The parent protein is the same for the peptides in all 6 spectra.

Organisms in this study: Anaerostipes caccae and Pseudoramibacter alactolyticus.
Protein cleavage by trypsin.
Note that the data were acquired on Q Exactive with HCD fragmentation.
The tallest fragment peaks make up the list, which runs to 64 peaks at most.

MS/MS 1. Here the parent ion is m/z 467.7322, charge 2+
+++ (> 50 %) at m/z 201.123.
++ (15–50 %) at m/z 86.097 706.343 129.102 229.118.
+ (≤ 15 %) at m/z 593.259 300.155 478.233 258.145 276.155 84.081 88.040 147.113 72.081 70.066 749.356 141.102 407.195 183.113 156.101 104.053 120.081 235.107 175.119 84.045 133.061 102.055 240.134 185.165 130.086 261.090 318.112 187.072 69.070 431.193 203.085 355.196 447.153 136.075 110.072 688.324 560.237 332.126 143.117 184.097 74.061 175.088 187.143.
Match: DILDAMEK
Match confidence: 0.99
Peak identities: 84.045 (immonium E-H2O), 84.081 (immonium K-NH3), 86.097 (immonium L/I), 88.040 (a1), 102.055 (immonium E), 104.053 (immonium M), 129.102 (y1-H2O), 130.086 (y1-NH3), 147.113 (y1), 175.088 (internal AM-CO), 187.072 (internal DA), 201.123 (a2), 203.085 (internal AM), 229.118 (b2), 258.145 (y2-H2O), 261.090 (internal ME), 276.155 (y2), 300.155 (internal LDA), 318.112 (internal DAM), 332.126 (internal AME), 407.195 (y3), 431.193 (internal LDAM), 447.153 (internal DAME), 478.233 (y4), 593.259 (y5), 706.343 (y6)

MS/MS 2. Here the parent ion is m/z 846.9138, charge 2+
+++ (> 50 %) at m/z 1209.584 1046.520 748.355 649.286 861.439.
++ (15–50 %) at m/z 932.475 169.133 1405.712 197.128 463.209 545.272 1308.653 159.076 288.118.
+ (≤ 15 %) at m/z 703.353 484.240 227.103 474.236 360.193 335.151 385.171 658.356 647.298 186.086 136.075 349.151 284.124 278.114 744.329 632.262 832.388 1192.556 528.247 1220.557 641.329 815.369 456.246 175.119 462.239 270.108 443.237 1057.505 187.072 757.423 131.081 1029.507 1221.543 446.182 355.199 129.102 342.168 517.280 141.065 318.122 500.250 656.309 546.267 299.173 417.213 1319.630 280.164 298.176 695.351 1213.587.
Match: TGEPVYNAIVWQC[Carbamidomethyl]R
Match confidence: 0.99
Peak identities: 131.081 (a2), 136.075 (immonium Y), 141.065 (b2-H2O), 159.076 (b2), 169.133 (internal PV-CO), 175.119 (y1), 186.086 (internal NA), 187.072 (internal GE), 197.128 (internal PV), 227.103 (internal EP), 270.108 (b3-H2O), 278.114 (internal YN), 284.124 (internal GEP), 288.118 (b3), 299.173 (internal NAI), 318.122 (y2-NH3), 335.151 (y2), 349.151 (internal YNA), 360.193 (internal PVY), 385.171 (b4), 446.182 (y3-NH3), 456.246 (a5), 463.209 (y3), 474.236 (internal PVYN), 484.240 (b5), 545.272 (internal PVYNA), 632.262 (y4-NH3), 647.298 (b6), 649.286 (y4), 658.356 (internal PVYNAI), 703.353 (y11++), 748.355 (y5), 832.388 (b8), 861.439 (y6), 932.475 (y7), 1046.520 (y8), 1192.556 (y9-NH3), 1209.584 (y9), 1213.587 (b11-NH3), 1308.653 (y10), 1405.712 (y11)

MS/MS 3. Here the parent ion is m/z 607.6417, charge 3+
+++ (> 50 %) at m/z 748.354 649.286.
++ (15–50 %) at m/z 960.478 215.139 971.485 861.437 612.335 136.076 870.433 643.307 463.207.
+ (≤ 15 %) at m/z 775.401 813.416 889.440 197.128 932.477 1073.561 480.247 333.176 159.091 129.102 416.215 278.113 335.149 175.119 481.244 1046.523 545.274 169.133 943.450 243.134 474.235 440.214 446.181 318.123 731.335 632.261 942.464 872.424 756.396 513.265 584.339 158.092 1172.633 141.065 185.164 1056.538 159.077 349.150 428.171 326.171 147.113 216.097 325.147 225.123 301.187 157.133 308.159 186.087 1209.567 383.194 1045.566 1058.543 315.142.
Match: KTGEPVYNAIVWQC[Carbamidomethyl]R
Match confidence: 0.99
Peak identities: 136.076 (immonium Y), 141.065 (internal TG-H2O), 158.092 (y1-NH3), 159.077 (internal TG), 159.091 (immonium W), 169.133 (internal PV-CO), 175.119 (y1), 186.087 (internal NA), 197.128 (internal PV), 278.113 (internal YN), 308.159 (internal EPV-H2O), 315.142 (internal WQ), 318.123 (y2-NH3), 325.147 (y4++), 326.171 (internal EPV), 335.149 (y2), 349.150 (internal YNA), 383.194 (internal GEPV), 416.215 (b4), 446.181 (y3-NH3), 463.207 (y3), 474.235 (internal PVYN), 513.265 (b5), 545.274 (internal PVYNA), 584.339 (a6), 612.335 (b6), 632.261 (y4-NH3), 649.286 (y4), 731.335 (y5-NH3), 748.354 (y5), 775.401 (b7), 861.437 (y6), 889.440 (b8), 932.477 (y7), 942.464 (b9-H2O), 943.450 (b9-NH3), 960.478 (b9), 1045.566 (a10), 1046.523 (y8), 1056.538 (b10-NH3), 1073.561 (b10), 1172.633 (b11)

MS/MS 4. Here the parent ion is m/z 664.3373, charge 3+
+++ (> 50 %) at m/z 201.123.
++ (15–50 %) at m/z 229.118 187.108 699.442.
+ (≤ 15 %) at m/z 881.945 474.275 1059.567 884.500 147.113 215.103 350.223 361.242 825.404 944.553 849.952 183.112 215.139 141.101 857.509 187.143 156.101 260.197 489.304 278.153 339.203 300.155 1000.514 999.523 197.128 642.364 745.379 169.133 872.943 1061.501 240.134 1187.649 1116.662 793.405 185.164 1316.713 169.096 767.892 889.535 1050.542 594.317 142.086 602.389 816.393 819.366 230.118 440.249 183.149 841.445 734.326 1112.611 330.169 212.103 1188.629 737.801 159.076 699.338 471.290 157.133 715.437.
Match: DILDAM[Oxidation]EKDSGTPLQTLK
Match confidence: 0.99
Peak identities: 147.113 (y1), 159.076 (internal GT), 187.143 (internal TL-CO), 197.128 (internal TL-H2O), 201.123 (a2), 215.139 (internal TL), 229.118 (b2), 260.197 (y2), 300.155 (internal LDA), 339.203 (internal PLQ), 350.223 (y6++), 361.242 (y3), 440.249 (internal TPLQ), 471.290 (y4-H2O), 489.304 (y4), 602.389 (y5), 699.442 (y6), 767.892 (y14++), 793.405 (y15-CH4SO++), 816.393 (y15-H2O++), 825.404 (y15++), 849.952 (y16-CH4SO++), 857.509 (y8), 872.943 (y16-H2O++), 881.945 (y16++), 944.553 (y9), 1059.567 (y10), 1187.649 (y11), 1316.713 (y12)

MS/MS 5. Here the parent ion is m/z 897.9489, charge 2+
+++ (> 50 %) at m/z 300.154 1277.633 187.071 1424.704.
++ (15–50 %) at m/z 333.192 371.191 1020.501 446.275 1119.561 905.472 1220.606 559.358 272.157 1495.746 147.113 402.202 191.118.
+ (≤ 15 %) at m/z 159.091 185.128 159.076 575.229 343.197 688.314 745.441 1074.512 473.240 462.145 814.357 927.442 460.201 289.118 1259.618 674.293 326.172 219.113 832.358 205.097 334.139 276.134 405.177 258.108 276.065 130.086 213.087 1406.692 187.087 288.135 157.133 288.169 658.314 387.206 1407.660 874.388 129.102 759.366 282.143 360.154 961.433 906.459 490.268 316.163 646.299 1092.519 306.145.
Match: GELAFGTVDC[Carbamidomethyl]WLLWK
Match confidence: 0.99
Peak identities: 129.102 (y1-H2O), 130.086 (y1-NH3), 147.113 (y1), 157.133 (internal LA-CO), 159.076 (a2), 159.091 (immonium W), 185.128 (internal LA), 187.071 (b2), 191.118 (internal AF-CO), 205.097 (internal FG), 219.113 (internal AF), 272.157 (a3), 276.065 (internal DC[Carbamidomethyl]), 276.134 (internal AFG), 282.143 (b3-H2O), 288.135 (internal FGT-H2O), 300.154 (b3), 306.145 (internal FGT), 316.163 (y2-NH3), 333.192 (y2), 343.197 (a4), 371.191 (b4), 446.275 (y3), 460.201 (internal C[Carbamidomethyl]WL), 462.145 (internal DC[Carbamidomethyl]W), 559.358 (y4), 575.229 (internal DC[Carbamidomethyl]WL), 658.314 (b7-H2O), 745.441 (y5), 905.472 (y6), 1020.501 (y7), 1119.561 (y8), 1220.606 (y9), 1259.618 (y10-H2O), 1277.633 (y10), 1406.692 (y11-H2O), 1407.660 (y11-NH3), 1424.704 (y11), 1495.746 (y12)

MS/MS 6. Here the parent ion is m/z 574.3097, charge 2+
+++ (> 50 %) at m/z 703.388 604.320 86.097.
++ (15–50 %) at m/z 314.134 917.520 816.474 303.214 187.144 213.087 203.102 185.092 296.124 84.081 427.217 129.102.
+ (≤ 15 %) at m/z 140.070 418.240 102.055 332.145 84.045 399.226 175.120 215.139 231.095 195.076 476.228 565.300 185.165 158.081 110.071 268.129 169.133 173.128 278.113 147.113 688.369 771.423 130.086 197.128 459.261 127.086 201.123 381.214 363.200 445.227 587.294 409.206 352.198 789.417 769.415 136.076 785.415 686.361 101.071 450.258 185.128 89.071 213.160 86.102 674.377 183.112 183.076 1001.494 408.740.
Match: ETTIVWDRK
Match confidence: 0.99
Peak identities: 84.045 (immonium E-H2O), 84.081 (immonium K-NH3), 86.097 (immonium L/I), 102.055 (a1), 129.102 (y1-H2O), 130.086 (y1-NH3), 147.113 (y1), 185.165 (internal IV-CO), 187.144 (internal TI-CO), 197.128 (internal TI-H2O), 203.102 (a2), 213.087 (b2-H2O), 213.160 (internal IV), 215.139 (internal TI), 231.095 (b2), 303.214 (y2), 314.134 (b3-H2O), 332.145 (b3), 352.198 (y5++), 408.740 (y6++), 418.240 (y3), 427.217 (b4-H2O), 445.227 (b4), 450.258 (y7-H2O++), 459.261 (y7++), 565.300 (parent-H2O++), 587.294 (y4-NH3), 604.320 (y4), 686.361 (y5-NH3), 703.388 (y5), 816.474 (y6), 917.520 (y7)

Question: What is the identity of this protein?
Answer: Glycerol kinase (glpK, E6MJW5, Pseudoramibacter alactolyticus).

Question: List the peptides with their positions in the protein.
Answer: ETTIVWDRK (83-91), KTGEPVYNAIVWQCR (91-105), TGEPVYNAIVWQCR (92-105), GELAFGTVDCWLLWK (158-172), DILDAMEK (388-395), DILDAMEKDSGTPLQTLK (388-405).

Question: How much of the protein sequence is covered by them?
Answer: Residue count: 56 covered of 502 total (11%).